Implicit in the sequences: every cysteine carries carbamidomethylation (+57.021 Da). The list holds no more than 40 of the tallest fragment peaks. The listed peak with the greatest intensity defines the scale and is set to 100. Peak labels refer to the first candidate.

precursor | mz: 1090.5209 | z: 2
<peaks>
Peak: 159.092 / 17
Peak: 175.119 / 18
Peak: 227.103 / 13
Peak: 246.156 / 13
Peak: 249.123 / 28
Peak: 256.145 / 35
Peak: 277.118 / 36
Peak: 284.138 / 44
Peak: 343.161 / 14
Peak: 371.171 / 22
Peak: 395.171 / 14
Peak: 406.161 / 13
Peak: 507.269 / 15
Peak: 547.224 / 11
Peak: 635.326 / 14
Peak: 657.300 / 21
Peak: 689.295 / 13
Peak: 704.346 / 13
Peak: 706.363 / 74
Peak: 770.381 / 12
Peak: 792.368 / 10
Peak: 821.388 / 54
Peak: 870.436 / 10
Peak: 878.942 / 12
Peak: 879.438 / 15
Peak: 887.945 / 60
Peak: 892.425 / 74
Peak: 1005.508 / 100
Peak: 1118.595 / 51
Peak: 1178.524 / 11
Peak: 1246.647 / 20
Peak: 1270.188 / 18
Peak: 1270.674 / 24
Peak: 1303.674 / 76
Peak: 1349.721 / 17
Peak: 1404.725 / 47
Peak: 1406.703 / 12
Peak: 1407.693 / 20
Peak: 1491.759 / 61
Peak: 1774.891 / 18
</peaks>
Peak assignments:
m/z 1005.508: y_9
m/z 1303.674: y_12
m/z 892.425: y_8
m/z 706.363: y_6
m/z 1491.759: y_14
m/z 887.945: y_16(2+)
m/z 821.388: y_7
m/z 1118.595: y_10
m/z 1404.725: y_13
m/z 284.138: internal-PW
m/z 277.118: b_2
m/z 256.145: internal-PW-CO
m/z 249.123: a_2
m/z 371.171: internal-PWS
m/z 657.300: internal-PWSTGQ
m/z 1246.647: y_11
m/z 1774.891: y_16
m/z 175.119: y_1
m/z 159.092: imm. W
m/z 879.438: y_16-NH3(2+)
m/z 507.269: y_4
m/z 635.326: y_5
m/z 227.103: internal-EP
m/z 689.295: b_5
m/z 246.156: y_2
m/z 406.161: b_3
m/z 878.942: y_16-H2O(2+)
Ranked matches:
- FEEPWSTGQILADAQNFAR - 99%
Modifications: none
Monoisotopic mass: 2179.0334 Da
Precursor mass error: -2.8 ppm
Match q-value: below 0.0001
Source protein: Cytosol aminopeptidase (NEMVEDRAFT_v1g247890, A7SX56)
Organism: Nematostella vectensis
Precursor neutral mass: 2179.027 Da

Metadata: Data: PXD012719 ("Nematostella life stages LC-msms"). The sample material stems from Nematostella vectensis. The sample was digested using trypsin. MS/MS on Q Exactive, fragmentation by HCD.